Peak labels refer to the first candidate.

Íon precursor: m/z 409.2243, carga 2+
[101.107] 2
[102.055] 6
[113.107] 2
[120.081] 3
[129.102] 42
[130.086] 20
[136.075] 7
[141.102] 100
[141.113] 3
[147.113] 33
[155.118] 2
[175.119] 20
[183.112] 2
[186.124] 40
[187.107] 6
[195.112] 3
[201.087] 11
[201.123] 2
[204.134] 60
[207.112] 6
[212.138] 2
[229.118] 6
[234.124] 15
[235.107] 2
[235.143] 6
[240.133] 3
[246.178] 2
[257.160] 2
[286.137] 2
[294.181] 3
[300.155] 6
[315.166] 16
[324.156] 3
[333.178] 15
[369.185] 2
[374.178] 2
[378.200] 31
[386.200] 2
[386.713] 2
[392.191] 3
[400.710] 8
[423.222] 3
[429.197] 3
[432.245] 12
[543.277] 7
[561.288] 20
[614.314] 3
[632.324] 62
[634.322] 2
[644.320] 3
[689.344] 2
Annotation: {"y6": 632.324, "y2": 204.134, "y1-H2O": 129.102, "b1": 186.124, "y1": 147.113, "y1-NH3": 130.086, "y5": 561.288, "y3-H2O": 315.166, "y3": 333.178, "y4": 432.245, "internal-AE": 201.087, "parent-NH3++": 400.710, "y5-H2O": 543.277, "E immonium": 102.055, "internal-AEV": 300.155, "y2-NH3": 187.107, "internal-EV": 229.118, "b2-NH3": 240.133, "b5": 614.314, "internal-AEVE": 429.197, "b2": 257.160, "b3": 386.200, "K immonium": 101.107, "internal-VEG": 286.137, "internal-EV-CO": 201.123}
Candidates, best first:
1) (cam)-KAEVEGK (confidence 85%)
2) none of these (confidence 15%)
PTMs: carbamidomethylation on the N-terminus | Molecular formula: C34H60N10O13 | Monoisotopic mass: 816.4341 Da | Matched intensity: 63% | Bonds covered: 6 of 6 | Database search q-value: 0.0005 | From protein: Heterogeneous nuclear ribonucleoprotein U (Hnrnpu, Q8VEK3) | Position in protein: 596-602 | Species: Mus musculus | Measured neutral mass: 816.434 Da

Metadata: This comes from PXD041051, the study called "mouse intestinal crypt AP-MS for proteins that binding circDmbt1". The sample is from Mus musculus. Protease used: trypsin. Note that the data were acquired on Q Exactive with HCD fragmentation.